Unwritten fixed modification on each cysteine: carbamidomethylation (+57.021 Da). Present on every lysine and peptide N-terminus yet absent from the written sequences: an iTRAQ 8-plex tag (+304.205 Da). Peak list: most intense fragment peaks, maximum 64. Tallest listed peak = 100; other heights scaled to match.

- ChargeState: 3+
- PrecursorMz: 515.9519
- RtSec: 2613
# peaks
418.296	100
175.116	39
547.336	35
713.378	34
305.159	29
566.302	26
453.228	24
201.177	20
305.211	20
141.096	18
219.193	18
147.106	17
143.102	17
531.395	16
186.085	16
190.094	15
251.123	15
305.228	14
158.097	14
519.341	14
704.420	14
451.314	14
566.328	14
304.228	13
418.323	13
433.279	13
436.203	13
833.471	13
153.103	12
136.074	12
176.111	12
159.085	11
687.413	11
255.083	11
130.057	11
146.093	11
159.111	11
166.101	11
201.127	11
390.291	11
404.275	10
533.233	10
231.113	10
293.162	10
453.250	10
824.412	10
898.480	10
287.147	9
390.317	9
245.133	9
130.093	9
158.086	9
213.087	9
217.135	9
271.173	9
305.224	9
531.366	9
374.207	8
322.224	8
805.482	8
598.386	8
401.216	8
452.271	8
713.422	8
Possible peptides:
1. LETGQFLMFR	almost certain
Chemical formula: C64[13C]7H112N17[15N]O18S
Calculated monoisotopic mass: 1544.8328 Da
Precursor error: +0.7 ppm
Intensity explained: 37%
Bond coverage: 6 of 9
Protein: Ubiquitin-activating enzyme E1 C-terminal domain-containing protein (UBA6, A0ABI7XLC8)
Protein's organism: Felis catus
Observed mass: 1544.834 Da
Stretches of unproven order: T3-Q5, M8-F9
Peak identities: 175.12 y1+ | 453.23 y3+ | 566.30 y4+ | 713.38 y5+ | 418.30 b1+ | 547.34 b2+ | 833.47 b5+ | 305.16 y2-NH3+ | 436.20 y3-NH3+ | 824.41 y6-NH3+ | 519.34 a2+ | 305.21 tag ion

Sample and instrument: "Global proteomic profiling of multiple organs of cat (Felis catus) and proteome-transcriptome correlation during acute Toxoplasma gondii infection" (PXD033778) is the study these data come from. The sample is from Felis catus. Sample conditions: time: 7 days post-infection. The proteins were cleaved with trypsin. Instrument used: TripleTOF 5600.